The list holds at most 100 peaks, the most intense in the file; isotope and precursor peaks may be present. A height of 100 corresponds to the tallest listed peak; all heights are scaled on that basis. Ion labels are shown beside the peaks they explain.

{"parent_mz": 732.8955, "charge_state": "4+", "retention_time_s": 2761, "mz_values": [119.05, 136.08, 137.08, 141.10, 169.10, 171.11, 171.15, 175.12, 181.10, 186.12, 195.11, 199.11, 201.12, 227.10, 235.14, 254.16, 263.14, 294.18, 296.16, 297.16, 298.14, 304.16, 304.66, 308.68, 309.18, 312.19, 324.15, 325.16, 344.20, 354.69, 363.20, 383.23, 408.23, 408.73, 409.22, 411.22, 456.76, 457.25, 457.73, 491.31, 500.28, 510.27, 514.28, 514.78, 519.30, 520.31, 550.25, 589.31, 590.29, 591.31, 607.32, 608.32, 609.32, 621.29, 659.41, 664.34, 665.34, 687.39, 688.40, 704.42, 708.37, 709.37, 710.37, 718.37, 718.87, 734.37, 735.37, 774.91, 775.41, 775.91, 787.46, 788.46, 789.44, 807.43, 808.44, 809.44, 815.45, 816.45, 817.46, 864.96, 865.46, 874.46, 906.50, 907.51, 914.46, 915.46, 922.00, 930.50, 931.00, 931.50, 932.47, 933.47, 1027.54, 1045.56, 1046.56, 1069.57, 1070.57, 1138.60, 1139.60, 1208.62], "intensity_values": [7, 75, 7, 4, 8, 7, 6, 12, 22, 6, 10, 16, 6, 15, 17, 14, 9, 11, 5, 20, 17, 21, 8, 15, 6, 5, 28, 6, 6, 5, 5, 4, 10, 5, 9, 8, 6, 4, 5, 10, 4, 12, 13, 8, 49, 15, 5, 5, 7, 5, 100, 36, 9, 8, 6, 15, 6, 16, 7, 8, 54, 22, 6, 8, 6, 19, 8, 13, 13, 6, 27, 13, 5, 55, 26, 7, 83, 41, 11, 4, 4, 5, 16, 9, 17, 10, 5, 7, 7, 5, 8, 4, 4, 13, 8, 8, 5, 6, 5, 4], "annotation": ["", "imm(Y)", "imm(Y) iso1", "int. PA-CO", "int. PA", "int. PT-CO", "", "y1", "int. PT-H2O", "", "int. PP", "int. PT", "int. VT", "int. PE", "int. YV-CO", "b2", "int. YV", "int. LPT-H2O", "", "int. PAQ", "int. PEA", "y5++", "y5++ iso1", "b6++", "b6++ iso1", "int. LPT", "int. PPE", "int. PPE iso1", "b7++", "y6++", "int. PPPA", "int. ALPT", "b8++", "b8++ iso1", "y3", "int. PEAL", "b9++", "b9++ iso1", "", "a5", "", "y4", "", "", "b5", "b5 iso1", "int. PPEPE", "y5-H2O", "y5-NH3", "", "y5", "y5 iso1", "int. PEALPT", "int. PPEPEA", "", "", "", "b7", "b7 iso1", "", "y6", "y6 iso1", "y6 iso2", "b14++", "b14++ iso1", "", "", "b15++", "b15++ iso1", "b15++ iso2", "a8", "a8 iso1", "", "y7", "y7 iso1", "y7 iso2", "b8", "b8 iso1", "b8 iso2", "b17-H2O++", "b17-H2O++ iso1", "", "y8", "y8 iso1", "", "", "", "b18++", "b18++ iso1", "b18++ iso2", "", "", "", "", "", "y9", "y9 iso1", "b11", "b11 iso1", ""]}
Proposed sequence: RPPPAPAQPPEPEALPTIYVVTPTYAR
Assignment confidence: high, 99%
Modifications: none; Elemental formula: C136H210N34O38; Calculated monoisotopic mass: 2927.5545 Da; Explained intensity: 85%; Source protein: Galactosylgalactosylxylosylprotein 3-beta-glucuronosyltransferase 3 (B3GAT3, O94766); Position in protein: 60-86; Organism: Homo sapiens; Observed mass: 2927.553 Da

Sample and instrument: The sample analysed here came from Homo sapiens. Proteins were subjected to digestion with trypsin. Acquired with HCD fragmentation.